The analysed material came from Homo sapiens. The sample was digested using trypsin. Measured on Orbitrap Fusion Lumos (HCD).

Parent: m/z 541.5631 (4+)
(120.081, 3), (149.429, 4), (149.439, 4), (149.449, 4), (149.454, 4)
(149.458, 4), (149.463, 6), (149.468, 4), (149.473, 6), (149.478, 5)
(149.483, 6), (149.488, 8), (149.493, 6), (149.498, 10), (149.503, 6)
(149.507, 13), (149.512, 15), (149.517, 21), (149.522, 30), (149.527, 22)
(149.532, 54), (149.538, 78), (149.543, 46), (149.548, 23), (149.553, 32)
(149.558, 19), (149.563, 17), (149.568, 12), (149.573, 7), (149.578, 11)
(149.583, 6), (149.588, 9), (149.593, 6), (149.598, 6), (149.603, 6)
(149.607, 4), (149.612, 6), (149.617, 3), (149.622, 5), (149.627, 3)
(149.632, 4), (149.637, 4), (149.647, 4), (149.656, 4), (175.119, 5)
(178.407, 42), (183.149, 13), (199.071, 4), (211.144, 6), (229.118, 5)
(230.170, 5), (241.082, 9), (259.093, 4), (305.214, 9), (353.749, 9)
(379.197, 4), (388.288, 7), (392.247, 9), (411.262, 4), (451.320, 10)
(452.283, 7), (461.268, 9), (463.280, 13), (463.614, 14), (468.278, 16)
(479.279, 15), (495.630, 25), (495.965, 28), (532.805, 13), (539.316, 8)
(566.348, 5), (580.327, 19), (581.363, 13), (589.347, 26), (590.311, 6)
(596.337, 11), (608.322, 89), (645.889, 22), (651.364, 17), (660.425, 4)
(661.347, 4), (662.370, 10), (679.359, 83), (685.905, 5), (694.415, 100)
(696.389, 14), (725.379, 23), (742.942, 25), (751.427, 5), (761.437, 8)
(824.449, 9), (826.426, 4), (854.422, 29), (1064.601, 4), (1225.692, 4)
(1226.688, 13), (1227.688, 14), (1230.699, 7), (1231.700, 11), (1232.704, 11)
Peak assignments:
  175.119 y(1)
  353.749 y(3)^2
  411.262 y(4)^2
  1064.601 y(6)
  532.805 y(6)^2
  589.347 y(7)^2
  645.889 y(8)^2
  694.415 y(9)^2
  463.280 y(9)^3
  742.942 y(10)^2
  495.630 y(10)^3
  392.247 b(1)
  479.279 b(2)
  608.322 b(3)
  679.359 b(4)
  685.905 y(9)-NH3^2
  461.268 b(2)-H2O
  590.311 b(3)-H2O
  661.347 b(4)-H2O
  580.327 a(3)
  651.364 a(4)
  305.214 cleaved tag
  463.614 y(9)^3 13C
  495.965 y(10)^3 13C
Suggested sequence: (tmtpro)-SSEAPPLINEDVK(tmtpro)R (0.99)
Mods: a TMTpro tag on the N-terminus and a TMTpro tag on K13
Elemental formula: C82[13C]14H161N21[15N]4O30
Theoretical neutral mass: 2162.2192 Da
Precursor mass error: +1.9 ppm
Intensity explained: 38%
Observed mass: 2162.223 Da
Cleavage: one end was not made by the enzyme
Residues the ladder does not order: N9-E10, V12-K13